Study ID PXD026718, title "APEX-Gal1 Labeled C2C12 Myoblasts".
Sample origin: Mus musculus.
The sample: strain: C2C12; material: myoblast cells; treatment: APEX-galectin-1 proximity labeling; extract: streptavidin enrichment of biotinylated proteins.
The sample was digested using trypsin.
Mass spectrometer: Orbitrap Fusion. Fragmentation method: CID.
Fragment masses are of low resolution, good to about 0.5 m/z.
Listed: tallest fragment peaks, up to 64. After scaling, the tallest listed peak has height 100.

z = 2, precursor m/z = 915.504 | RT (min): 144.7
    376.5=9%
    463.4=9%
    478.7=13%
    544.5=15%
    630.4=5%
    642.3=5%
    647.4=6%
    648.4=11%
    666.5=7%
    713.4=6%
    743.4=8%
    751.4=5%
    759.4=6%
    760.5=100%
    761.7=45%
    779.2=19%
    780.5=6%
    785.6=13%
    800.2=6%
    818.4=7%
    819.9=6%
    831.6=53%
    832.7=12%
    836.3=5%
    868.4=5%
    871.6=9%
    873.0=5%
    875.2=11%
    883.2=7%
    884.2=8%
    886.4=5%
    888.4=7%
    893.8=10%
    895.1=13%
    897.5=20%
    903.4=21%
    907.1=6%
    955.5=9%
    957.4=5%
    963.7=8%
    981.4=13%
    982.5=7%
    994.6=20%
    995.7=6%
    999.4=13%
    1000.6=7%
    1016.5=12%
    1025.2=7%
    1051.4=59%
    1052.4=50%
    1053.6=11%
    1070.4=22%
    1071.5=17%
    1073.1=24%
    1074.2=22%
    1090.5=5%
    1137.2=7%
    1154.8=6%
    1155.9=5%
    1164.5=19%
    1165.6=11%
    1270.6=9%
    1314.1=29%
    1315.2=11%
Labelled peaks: 760.5 y5 | 1051.4 y8 | 831.6 y6 | 1052.4 y8 isotope | 761.7 y5 isotope | 1070.4 b11 | 994.6 y7 | 779.2 b8 | 1164.5 y9 | 1071.5 b11 isotope | 785.6 y14++ | 999.4 b10 | 981.4 b10-H2O | 832.7 y6 isotope | 648.4 b7-H2O | 1165.6 y9 isotope | 463.4 y2 | 743.4 y5-NH3 | 818.4 b9-H2O | 982.5 b10-H2O isotope | 1000.6 b10 isotope | 713.4 y12++ | 995.7 y7 isotope | 836.3 b9
Candidate peptides:
1. FLGSGGFIGYAPSLSK[+229.1629], probability 99%
Bond coverage: 8 of 15
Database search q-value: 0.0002
Precursor neutral mass: 1828.993 Da
Order taken from the database: F1-L2, G3-S4, G5-F7, P12-L14, S15-K16